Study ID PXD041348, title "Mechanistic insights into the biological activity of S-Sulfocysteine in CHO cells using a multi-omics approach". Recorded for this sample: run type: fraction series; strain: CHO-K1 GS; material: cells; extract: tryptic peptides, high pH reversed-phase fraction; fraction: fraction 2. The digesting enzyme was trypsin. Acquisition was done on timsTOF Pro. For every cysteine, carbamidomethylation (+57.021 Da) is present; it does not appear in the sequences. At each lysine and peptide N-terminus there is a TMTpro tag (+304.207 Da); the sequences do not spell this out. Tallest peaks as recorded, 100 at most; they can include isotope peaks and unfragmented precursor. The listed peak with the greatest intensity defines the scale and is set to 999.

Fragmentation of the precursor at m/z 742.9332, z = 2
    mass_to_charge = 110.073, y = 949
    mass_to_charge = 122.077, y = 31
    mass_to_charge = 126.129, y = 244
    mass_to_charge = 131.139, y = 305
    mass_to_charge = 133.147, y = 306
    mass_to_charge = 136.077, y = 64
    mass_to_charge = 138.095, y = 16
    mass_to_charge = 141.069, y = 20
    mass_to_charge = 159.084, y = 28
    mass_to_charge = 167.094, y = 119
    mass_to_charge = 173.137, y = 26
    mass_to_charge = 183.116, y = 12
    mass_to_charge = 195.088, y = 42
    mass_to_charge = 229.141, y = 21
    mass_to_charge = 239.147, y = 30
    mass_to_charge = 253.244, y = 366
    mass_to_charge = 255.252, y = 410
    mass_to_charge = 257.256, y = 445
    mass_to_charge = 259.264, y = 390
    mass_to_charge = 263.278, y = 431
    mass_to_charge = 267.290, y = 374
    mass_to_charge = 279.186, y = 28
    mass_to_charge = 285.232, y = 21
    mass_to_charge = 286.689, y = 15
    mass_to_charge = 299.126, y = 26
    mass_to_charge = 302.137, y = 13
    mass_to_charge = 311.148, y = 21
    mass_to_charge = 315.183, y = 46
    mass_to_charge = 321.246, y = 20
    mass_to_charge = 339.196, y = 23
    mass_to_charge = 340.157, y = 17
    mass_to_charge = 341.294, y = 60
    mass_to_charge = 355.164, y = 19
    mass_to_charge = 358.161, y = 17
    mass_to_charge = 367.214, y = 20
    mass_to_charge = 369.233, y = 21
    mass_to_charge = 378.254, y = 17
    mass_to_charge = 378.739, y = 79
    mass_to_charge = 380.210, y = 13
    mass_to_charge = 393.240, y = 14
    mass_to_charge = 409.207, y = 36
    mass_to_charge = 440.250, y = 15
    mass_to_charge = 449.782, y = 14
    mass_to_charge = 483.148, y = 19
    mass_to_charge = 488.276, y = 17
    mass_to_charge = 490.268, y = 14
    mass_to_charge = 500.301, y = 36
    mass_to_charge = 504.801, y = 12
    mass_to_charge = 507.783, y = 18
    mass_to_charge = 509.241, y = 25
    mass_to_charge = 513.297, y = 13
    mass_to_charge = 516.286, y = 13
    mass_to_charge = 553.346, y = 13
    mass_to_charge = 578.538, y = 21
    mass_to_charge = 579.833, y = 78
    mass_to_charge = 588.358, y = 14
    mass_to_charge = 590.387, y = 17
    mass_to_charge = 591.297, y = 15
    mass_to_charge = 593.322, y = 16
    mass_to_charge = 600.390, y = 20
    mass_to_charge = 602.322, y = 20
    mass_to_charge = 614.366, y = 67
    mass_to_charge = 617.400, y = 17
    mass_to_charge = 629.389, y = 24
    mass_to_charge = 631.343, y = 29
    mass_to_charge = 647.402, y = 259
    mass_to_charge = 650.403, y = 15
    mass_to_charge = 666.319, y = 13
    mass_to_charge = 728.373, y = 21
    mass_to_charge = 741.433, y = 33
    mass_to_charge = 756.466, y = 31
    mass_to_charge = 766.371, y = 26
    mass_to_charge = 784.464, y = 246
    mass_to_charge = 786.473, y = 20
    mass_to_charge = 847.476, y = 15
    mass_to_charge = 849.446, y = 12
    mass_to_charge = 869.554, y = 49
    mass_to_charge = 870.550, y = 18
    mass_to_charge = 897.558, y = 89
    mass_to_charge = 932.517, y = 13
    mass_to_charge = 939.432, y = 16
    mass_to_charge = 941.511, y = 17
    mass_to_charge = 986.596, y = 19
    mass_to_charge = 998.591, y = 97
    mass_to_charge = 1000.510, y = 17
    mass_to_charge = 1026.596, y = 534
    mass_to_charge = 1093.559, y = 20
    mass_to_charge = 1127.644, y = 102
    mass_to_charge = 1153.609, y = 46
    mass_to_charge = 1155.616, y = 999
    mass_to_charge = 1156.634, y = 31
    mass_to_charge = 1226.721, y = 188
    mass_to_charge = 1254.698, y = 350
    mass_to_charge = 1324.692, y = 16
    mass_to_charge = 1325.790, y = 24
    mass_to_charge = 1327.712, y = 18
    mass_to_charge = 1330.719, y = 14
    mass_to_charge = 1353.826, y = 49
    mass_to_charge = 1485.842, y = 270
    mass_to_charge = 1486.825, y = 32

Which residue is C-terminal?
Leucine or isoleucine, i.e. L/I.

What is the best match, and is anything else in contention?
ALTGHLEEVVL (prob. 0.85)

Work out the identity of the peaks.
H immonium at 110.07 | reporter ion at 126.13 | reporter ion at 131.14 | reporter ion at 133.15 | internal-GH-CO at 167.09 | internal-GH at 195.09 | internal-EEV at 358.16 | b7-H2O²⁺ at 504.80 | b3 at 590.39 | b4-H2O at 629.39 | b4 at 647.40 | a5 at 756.47 | b5 at 784.46 | a6 at 869.55 | a6 M+1 at 870.55 | b6 at 897.56 | a7 at 998.59 | b7 at 1026.60 | a8 at 1127.64 | b8 at 1155.62 | b9 at 1254.70

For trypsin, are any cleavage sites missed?
It has none.

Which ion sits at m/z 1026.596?
m/z 1026.596 is identified as b7, representing the first 7 residues (ALTGHLE), charge 1+.

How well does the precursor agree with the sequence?
Error -3.5 ppm vs. calculated m/z 742.9358.